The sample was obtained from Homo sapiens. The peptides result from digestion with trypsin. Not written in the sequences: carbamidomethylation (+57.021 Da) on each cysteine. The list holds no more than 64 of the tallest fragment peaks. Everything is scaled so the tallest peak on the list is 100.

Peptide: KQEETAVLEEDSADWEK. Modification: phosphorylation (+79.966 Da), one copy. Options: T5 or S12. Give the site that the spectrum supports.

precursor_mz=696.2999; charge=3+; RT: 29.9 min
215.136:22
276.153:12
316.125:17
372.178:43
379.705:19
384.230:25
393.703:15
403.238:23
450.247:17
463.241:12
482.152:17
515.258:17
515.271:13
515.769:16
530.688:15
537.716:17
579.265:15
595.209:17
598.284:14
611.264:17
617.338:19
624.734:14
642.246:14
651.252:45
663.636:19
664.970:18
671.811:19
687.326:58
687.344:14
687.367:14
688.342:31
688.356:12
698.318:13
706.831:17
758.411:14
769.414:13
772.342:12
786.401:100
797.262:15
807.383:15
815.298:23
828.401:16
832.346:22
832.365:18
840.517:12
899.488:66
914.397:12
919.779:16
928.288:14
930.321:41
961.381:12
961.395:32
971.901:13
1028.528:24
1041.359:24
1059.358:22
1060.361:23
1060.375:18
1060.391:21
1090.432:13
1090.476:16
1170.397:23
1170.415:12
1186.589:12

Agreement with y10^2 at 651.252, b7 at 786.401 and b8 at 899.488 is found for S12 but not for T5. The peptide is KQEETAVLEEDS(+79.97)ADWEK; the site is S12.

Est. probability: 0.99
Annotated peaks:
y2: 276.153
internal LEE: 372.178
b7^2: 393.703
b8^2: 450.247
b5-18: 598.284
y10-18^2: 642.246
y10^2: 651.252
precursor-98^3: 663.636
b6: 687.326
b13-98^2: 706.831
b7: 786.401
y6: 815.298
y7-98: 832.346
b8: 899.488
y7: 930.321
y8-98: 961.395
b9: 1028.528
y8-18: 1041.359
y8: 1059.358
y8 M+1: 1060.361
y9-98: 1090.432
y9-18: 1170.397